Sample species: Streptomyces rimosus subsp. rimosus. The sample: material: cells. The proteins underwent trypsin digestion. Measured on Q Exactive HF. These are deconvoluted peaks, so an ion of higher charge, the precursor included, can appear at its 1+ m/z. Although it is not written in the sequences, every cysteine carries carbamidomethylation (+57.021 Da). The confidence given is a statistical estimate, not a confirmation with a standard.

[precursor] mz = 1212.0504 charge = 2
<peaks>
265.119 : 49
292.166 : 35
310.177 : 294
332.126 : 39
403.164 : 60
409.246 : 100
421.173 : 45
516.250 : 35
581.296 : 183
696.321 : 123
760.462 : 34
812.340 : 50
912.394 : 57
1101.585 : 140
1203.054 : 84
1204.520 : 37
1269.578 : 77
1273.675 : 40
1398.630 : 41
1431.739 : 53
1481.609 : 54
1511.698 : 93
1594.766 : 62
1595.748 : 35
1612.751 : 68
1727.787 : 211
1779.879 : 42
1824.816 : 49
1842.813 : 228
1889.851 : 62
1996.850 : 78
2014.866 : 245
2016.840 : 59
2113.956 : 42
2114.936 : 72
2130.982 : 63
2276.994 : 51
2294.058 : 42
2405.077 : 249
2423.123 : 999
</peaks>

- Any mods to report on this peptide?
  No.

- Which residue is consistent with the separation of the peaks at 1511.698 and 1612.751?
  Delta = 101.053; match: threonine (T) (residue mass 101.048).

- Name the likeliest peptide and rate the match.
  1) EYGALYDVSRDELTDDGDVYK (high, 99%)

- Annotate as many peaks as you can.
  265.12,a2
292.17,y2-H2O
310.18,y2
332.13,b3-H2O
403.16,b4-H2O
409.25,y3
421.17,b4
516.25,b5-H2O
581.30,y5
696.32,y6
812.34,b7
912.39,y8
1203.05,p-H2O++
1269.58,b11
1398.63,b12
1511.70,b13
1594.77,b14-H2O
1595.75,b14-NH3
1612.75,b14
1727.79,b15
1824.82,b16-H2O
1842.81,b16
1889.85,y16
1996.85,b18-H2O
2014.87,b18
2113.96,b19
2130.98,y19
2276.99,b20
2294.06,y20

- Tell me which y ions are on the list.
  y2, y3, y5, y6, y8, y16, y19 and y20.

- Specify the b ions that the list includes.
  b4, b7, b11, b12, b13, b14, b15, b16, b18, b19 and b20.

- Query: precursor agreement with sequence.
  The error is +2.1 ppm, given a calculated m/z of 1212.0479.